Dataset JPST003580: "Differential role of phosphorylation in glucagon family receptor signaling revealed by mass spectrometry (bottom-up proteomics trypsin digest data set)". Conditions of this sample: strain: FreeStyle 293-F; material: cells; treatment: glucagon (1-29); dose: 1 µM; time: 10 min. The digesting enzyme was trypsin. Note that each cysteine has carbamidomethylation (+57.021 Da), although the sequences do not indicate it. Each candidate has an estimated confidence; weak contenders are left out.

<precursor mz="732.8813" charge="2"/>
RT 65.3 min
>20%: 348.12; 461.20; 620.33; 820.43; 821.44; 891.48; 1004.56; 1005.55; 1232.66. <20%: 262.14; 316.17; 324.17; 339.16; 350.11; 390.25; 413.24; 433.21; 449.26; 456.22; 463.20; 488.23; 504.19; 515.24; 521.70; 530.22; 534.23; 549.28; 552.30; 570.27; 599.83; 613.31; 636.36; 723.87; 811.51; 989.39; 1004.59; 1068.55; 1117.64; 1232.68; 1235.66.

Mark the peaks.
262.14 = y(2) +DK | 549.28 = y(5) +TSV | 620.33 = y(6) +A | 820.43 = y(8) +SL | 891.48 = y(9) +A | 1004.56 = y(10) +L | 1117.64 = y(11) +I | 1232.68 = y(12) +D | 348.12 = b(3) +TMD | 461.20 = b(4) +I | 433.21 = a(4) | 723.87 = precursor-H2O++ | 413.24 = int(DILA)

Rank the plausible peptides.
TMDILASLATSVDK (confidence 0.99)

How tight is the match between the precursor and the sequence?
Expected m/z 732.8843; deviation -4.2 ppm.

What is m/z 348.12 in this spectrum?
The annotation at m/z 348.12 is b(3), which stands for the first 3 residues (TMD), charge 1+.

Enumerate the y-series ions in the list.
y2, y5, y6, y8, y9, y10, y11 and y12.

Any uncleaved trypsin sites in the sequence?
It has none.